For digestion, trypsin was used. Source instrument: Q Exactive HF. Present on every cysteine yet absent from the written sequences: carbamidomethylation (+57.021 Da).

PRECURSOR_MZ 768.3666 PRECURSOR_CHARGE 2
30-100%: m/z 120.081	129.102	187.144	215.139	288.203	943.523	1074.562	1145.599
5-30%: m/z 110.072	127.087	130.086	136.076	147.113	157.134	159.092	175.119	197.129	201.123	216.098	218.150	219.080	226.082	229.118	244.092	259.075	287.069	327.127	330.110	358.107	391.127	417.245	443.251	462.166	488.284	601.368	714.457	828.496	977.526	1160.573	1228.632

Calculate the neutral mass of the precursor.
It is 1534.719 Da, since (m/z − 1.00728) × 2 gives that value.

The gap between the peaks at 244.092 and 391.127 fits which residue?
It works out to 147.035, which fits methionine (M) with oxidation (residue mass 147.035).

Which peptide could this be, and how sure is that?
NEM[Oxidation]AMDNLLAEIR
Reliability: 0.99

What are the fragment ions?
175.119 -> y1 +R | 288.203 -> y2 +I | 417.245 -> y3 +E | 488.284 -> y4 +A | 601.368 -> y5 +L | 714.457 -> y6 +L | 828.496 -> y7 +N | 943.523 -> y8 +D | 1074.562 -> y9 +M | 1145.599 -> y10 +A | 244.092 -> b2 +NE | 391.127 -> b3 +M[Oxidation] | 462.166 -> b4 +A | 1228.632 -> y11-CH4SO | 226.082 -> b2-H2O | 216.098 -> a2 | 219.080 -> int M[Oxidation]A

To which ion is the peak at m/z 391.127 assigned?
The peak at m/z 391.127 belongs to b3, i.e. the first 3 residues (NEM), charge 1+.

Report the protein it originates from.
C1q domain-containing protein (DPMN_190379, A0A9D4IAC0), residues 44 to 56; the same sequence is also encoded elsewhere (other genes: 1).

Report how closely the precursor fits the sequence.
A theoretical m/z of 768.3633 puts the error at +4.3 ppm.

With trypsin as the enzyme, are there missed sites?
None were missed.